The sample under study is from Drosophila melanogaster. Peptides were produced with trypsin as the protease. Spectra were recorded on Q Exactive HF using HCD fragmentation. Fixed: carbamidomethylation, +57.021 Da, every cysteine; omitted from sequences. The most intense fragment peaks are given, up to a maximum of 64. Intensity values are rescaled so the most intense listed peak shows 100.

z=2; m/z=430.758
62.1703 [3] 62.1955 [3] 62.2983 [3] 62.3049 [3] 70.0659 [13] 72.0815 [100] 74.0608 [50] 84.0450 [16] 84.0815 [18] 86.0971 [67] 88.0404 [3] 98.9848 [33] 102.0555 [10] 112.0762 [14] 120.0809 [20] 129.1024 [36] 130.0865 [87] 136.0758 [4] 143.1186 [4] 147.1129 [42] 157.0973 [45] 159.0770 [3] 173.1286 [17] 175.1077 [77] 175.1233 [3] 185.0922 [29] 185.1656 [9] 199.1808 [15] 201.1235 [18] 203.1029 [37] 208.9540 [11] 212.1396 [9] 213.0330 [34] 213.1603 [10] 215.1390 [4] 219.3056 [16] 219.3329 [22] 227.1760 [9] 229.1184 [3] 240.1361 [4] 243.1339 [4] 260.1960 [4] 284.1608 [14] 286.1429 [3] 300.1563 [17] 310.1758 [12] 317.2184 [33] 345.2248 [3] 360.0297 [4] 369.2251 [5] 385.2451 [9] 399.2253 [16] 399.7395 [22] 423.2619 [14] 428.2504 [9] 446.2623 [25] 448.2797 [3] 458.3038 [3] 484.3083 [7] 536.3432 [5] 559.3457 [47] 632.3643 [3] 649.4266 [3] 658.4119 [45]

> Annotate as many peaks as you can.
- immonium V, 72.0815
- a1+, 74.0608
- immonium E-H2O, 84.0450
- immonium K-NH3, 84.0815
- immonium L/I, 86.0971
- immonium E, 102.0555
- y1-H2O+, 129.1024
- y1-NH3+, 130.0865
- y1+, 147.1129
- internal TV-CO, 173.1286
- a2+, 175.1077
- b2-H2O+, 185.0922
- internal VL-CO, 185.1656
- internal TV, 201.1235
- b2+, 203.1029
- internal VL, 213.1603
- internal LE-CO, 215.1390
- internal LE, 243.1339
- y2+, 260.1960
- b3-H2O+, 284.1608
- internal LEG, 300.1563
- y3+, 317.2184
- internal VLEG, 399.2253
- y4-H2O+, 428.2504
- y4+, 446.2623
- y5+, 559.3457
- y6+, 658.4119

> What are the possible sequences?
TTVLEGIK
Confidence: very high
Other candidates: none in contention

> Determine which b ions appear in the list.
b2.